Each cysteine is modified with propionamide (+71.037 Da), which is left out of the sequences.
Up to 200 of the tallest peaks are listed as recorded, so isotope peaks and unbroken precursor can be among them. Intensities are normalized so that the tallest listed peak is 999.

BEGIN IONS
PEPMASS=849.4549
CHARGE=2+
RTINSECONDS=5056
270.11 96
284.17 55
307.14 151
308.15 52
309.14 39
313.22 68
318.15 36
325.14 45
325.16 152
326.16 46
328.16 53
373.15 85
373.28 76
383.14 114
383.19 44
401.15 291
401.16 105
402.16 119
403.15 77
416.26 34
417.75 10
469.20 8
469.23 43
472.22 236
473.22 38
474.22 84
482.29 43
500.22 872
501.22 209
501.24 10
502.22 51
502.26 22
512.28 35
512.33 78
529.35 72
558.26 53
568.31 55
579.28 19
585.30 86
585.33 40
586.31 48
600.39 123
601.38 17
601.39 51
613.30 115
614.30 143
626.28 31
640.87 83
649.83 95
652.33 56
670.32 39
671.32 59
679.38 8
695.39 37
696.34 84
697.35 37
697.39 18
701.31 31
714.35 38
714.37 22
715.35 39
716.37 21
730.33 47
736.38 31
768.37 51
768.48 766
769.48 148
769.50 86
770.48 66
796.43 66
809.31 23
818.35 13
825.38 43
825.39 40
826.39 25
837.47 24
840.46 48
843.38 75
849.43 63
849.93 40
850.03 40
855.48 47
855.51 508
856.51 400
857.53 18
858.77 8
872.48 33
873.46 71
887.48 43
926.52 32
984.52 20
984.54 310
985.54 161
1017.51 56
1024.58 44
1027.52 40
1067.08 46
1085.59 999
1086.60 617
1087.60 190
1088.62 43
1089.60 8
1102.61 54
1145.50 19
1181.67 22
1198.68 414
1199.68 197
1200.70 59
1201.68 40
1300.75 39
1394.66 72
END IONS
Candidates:
1. [Glu->pyro-Glu]-EASMVITESPAALQLR, probability 0.70
Ion assignments:
y3+ +QLR	416.26
y4+ +L	529.35
y5+ +A	600.39
y7+ +PA	768.48
y8+ +S	855.51
y9+ +E	984.54
y10+ +T	1085.59
y11+ +I	1198.68
b3+ +[Glu->pyro-Glu]-EAS	270.11
b4+ +M	401.15
b5+ +V	500.22
b6+ +I	613.30
b7+ +T	714.35
b8+ +E	843.38
y4-NH3+	512.33
y11-NH3+	1181.67
y12-NH3++	640.87
b4-H2O+	383.14
b7-H2O+	696.34
b8-H2O+	825.38
a4+	373.15
a5+	472.22
a6+	585.30
parent-H2O++	840.46
SMV internal	318.15
b4+ M+1	402.16
a5+ M+1	473.22
b5+ M+1	501.22
a6+ M+1	586.31
y7+ M+1	769.48
y7+ M+2	770.48
y8+ M+1	856.51
y9+ M+1	985.54
y10+ M+1	1086.60
y10+ M+2	1087.60
y11+ M+1	1199.68

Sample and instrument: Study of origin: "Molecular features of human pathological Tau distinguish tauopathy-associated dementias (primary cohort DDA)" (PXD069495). The sample analysed here came from Homo sapiens. Experimental condition: material: cerebral cortex; clinical group: chronic traumatic encephalopathy; extract: sarkosyl-insoluble fraction. Cleaved with trypsin. Instrument | timsTOF Pro.